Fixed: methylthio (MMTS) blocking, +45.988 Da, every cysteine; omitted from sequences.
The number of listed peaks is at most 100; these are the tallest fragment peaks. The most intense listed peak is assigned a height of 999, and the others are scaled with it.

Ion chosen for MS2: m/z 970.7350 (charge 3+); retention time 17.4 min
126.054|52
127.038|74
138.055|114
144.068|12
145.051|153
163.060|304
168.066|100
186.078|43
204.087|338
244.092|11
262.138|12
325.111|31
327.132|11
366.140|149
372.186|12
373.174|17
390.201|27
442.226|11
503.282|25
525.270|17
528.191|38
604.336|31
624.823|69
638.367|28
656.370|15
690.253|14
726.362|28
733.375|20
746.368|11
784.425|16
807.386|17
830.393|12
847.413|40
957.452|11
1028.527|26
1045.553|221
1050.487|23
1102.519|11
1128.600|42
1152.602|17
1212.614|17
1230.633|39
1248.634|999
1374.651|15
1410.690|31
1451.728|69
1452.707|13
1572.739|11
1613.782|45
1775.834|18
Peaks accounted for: 262.138 -> y2 +DK, 390.201 -> y3 +Q, 503.282 -> y4 +I, 604.336 -> y5 +T, 733.375 -> y6 +E, 847.413 -> y7 +N, 442.226 -> b4, 656.370 -> b6 +TI, 784.425 -> b7 +Q, 372.186 -> y3-H2O, 373.174 -> y3-NH3, 830.393 -> y7-NH3, 525.270 -> b5-H2O, 138.055 -> HexNAc fragment oxonium, 144.068 -> HexNAc fragment oxonium, 168.066 -> HexNAc-2H2O oxonium, 186.078 -> HexNAc-H2O oxonium, 204.087 -> HexNAc oxonium, 366.140 -> HexHexNAc oxonium, 528.191 -> Hex2HexNAc oxonium, 624.823 -> Y1^2+, 726.362 -> Y2^2+, 807.386 -> Y3^2+, 1045.553 -> Y0, 1248.634 -> Y1, 1451.728 -> Y2, 1613.782 -> Y3, 1775.834 -> Y4, 244.092 -> int(NE)
Assignment: VVN[Glycan:HexNAc2Hex9]ETIQDK
Confidence: 0.90
Chemical formula: C114H192N14O72; Share of listed intensity explained: 73%; Bonds covered: 6 of 8; Organism: Saccharomyces cerevisiae; Neutral mass: 2909.183 Da; Order not fixed by the main ion series: D8-K9

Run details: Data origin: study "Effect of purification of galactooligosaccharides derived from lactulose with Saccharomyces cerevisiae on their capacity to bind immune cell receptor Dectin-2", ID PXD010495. The origin of the sample is Saccharomyces cerevisiae. The enzyme used for digestion was trypsin. What were the spectra measured on? TripleTOF 5600.